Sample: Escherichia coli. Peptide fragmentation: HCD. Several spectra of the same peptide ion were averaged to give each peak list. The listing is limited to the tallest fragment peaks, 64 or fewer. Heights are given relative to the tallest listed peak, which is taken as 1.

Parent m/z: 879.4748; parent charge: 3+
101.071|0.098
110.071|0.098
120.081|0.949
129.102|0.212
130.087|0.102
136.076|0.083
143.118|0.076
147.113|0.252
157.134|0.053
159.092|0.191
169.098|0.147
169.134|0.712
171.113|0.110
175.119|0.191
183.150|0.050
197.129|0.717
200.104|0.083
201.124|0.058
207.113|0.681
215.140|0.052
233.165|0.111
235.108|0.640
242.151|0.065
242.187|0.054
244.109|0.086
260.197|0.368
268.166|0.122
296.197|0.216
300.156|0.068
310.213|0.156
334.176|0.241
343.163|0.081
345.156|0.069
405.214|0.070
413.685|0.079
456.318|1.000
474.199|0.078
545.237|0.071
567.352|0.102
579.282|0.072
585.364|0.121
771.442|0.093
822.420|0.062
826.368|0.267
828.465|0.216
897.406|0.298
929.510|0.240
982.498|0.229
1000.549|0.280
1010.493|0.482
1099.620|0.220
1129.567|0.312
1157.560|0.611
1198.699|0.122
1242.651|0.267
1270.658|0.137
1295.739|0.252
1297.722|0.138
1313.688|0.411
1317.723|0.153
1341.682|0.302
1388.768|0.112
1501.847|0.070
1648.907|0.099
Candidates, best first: {"SFVAQGVDAIFIAPVVATGWEPVLK with a sodium ion in place of a proton (+21.982 Da) (unlocalised)": "99%"}
From protein: Galactofuranose-binding protein YtfQ (ytfQ, P39325)
Protein positions: 74-98
Organism: Escherichia coli
Explained peaks:
101.071|0.098 = Q immonium
110.071|0.098 = ?
120.081|0.949 = F immonium
129.102|0.212 = y1-H2O
130.087|0.102 = y1-NH3
136.076|0.083 = ?
143.118|0.076 = internal VA-CO
147.113|0.252 = y1
157.134|0.053 = ?
159.092|0.191 = W immonium
169.098|0.147 = internal AP
169.134|0.712 = internal PV-CO
171.113|0.110 = internal VA
175.119|0.191 = ?
183.150|0.050 = ?
197.129|0.717 = internal PV
200.104|0.083 = internal AQ
201.124|0.058 = ?
207.113|0.681 = a2
215.140|0.052 = ?
233.165|0.111 = ?
235.108|0.640 = b2
242.151|0.065 = ?
242.187|0.054 = y2-H2O
244.109|0.086 = internal GW
260.197|0.368 = y2
268.166|0.122 = internal APV
296.197|0.216 = internal PVV
300.156|0.068 = ?
310.213|0.156 = internal PVL
334.176|0.241 = b3
343.163|0.081 = ?
345.156|0.069 = internal TGW
405.214|0.070 = b4
413.685|0.079 = ?
456.318|1.000 = y4
474.199|0.078 = internal TGWE
545.237|0.071 = ?
567.352|0.102 = y5-H2O
579.282|0.072 = ?
585.364|0.121 = y5
771.442|0.093 = y6
822.420|0.062 = ?
826.368|0.267 = b8
828.465|0.216 = y7
897.406|0.298 = b9
929.510|0.240 = y8
982.498|0.229 = a10
1000.549|0.280 = y9
1010.493|0.482 = b10
1099.620|0.220 = y10
1129.567|0.312 = a11
1157.560|0.611 = b11
1198.699|0.122 = ?
1242.651|0.267 = ?
1270.658|0.137 = ?
1295.739|0.252 = y12
1297.722|0.138 = ?
1313.688|0.411 = a13
1317.723|0.153 = ?
1341.682|0.302 = b13
1388.768|0.112 = ?
1501.847|0.070 = ?
1648.907|0.099 = ?